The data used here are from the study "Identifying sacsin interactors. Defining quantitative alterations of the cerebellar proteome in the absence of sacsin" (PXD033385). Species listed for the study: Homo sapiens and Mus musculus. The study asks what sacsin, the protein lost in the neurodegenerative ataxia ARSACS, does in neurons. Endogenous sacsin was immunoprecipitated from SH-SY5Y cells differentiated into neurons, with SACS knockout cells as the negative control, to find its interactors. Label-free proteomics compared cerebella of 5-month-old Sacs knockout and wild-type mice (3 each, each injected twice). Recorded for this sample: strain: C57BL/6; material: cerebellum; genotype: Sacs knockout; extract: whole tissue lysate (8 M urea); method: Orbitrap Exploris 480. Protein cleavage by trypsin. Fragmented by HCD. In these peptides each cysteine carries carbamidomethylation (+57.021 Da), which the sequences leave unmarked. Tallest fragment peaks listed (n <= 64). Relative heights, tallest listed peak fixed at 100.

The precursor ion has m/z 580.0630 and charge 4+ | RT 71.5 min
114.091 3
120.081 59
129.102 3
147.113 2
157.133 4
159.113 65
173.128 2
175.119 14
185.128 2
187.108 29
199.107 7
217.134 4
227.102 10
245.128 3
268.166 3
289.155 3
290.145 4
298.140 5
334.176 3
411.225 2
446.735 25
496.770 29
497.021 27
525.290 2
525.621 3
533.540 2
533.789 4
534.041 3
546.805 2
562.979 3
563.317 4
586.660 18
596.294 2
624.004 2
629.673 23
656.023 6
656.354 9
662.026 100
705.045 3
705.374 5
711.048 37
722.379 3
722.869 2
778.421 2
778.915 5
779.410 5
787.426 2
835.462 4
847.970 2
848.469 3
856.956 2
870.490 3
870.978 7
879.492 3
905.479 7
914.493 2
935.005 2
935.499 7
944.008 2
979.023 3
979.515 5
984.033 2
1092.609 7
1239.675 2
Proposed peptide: SVFPEAIIIRPSDIFGREDR [0.99]
PTMs: none | Monoisotopic mass: 2316.2226 Da | Backbone bonds with an ion: 10 of 19 | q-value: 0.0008 | Protein's organism: Mus musculus
Identified fragments:
y1	175.119
y2	290.145
y7^2	446.735
y10^2	596.294
y13^2	787.426
y13^3	525.290
y14^3	562.979
y15^2	879.492
y15^3	586.660
y16^2	944.008
y16^3	629.673
y17^3	662.026
y17^4	496.770
y18^3	711.048
y18^4	533.540
b2	187.108
b3	334.176
y13-H2O^2	778.421
y13-NH3^2	778.915
y14-NH3^2	835.462
y15-NH3^2	870.978
y16-H2O^2	935.005
y16-NH3^2	935.499
a2	159.113
int(AI-CO)	157.133
int(AI)	185.128
int(PE-CO)	199.107
int(FP-CO)	217.134
int(PE)	227.102
int(FP)	245.128
int(PEA)	298.140
int(PEAI)	411.225
F immonium	120.081
y17^4 iso1	497.021
y13^3 iso1	525.621
y18^4 iso1	533.789
y18^4 iso2	534.041
y14^3 iso1	563.317
y13-NH3^2 iso1	779.410